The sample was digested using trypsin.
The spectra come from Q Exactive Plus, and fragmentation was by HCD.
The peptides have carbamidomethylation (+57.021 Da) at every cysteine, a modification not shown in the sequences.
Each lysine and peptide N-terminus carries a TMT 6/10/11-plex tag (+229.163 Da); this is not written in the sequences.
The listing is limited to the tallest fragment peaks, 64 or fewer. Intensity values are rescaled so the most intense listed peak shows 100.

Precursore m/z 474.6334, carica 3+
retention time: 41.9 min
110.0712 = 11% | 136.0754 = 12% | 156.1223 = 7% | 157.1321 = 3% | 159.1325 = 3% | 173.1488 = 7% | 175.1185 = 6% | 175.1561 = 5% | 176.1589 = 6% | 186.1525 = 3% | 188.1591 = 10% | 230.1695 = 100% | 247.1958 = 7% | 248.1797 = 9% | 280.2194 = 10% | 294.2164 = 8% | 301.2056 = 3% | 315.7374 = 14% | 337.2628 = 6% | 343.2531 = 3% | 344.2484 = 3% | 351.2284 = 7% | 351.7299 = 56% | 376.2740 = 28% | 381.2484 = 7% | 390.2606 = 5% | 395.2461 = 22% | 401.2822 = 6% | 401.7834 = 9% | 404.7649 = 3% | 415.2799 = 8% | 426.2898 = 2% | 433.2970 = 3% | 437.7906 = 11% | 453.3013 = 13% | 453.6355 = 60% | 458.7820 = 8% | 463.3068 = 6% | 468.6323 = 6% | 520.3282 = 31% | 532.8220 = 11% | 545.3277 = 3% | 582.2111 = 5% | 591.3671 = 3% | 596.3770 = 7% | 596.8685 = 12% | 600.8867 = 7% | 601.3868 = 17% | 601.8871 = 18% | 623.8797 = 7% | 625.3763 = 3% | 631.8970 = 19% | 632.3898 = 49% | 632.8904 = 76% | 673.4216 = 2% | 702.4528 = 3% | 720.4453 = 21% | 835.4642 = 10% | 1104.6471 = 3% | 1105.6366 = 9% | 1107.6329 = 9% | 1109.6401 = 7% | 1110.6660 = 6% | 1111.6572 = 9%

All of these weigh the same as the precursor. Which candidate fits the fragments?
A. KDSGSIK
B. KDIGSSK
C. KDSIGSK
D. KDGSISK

Choice C (KDSIGSK).

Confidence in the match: high
Matched peaks: whole tag (230.1695), b1++ (294.2164), b2++ (351.7299), y1 (376.2740), b3++ (395.2461), y2 (463.3068), precursor-H2O+++ (468.6323), y3 (520.3282), b2 (702.4528), y5 (720.4453), y6 (835.4642)